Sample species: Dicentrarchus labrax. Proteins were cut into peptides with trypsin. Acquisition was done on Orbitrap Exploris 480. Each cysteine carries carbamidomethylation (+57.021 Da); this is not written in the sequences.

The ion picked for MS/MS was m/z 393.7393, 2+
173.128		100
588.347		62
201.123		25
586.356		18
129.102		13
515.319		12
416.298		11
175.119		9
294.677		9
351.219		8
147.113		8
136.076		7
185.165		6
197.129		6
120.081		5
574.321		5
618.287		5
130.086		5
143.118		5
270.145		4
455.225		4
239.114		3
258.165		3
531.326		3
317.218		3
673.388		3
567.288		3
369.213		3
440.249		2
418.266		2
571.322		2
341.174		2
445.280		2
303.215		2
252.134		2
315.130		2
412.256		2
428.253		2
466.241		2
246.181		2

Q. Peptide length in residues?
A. 8 residues.

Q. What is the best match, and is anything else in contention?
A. SLAPTAVK
Posterior probability: 99%
Not ruled out: n/a

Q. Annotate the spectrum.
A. y1-H2O at 129.102, y1-NH3 at 130.086, y1 at 147.113, a2 at 173.128, b2 at 201.123, y2 at 246.181, APT-H2O internal at 252.134, y5++ at 258.165, APT internal at 270.145, y3 at 317.218, b4 at 369.213, y4 at 418.266, y5 at 515.319, y6 at 586.356

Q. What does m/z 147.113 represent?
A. The peak at m/z 147.113 is the ion y1, which here means the last residue (K), charge 1+.

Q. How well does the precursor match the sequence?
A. Calculated m/z 393.7396 implies an error of -0.8 ppm.

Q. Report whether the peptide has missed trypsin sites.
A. No missed sites.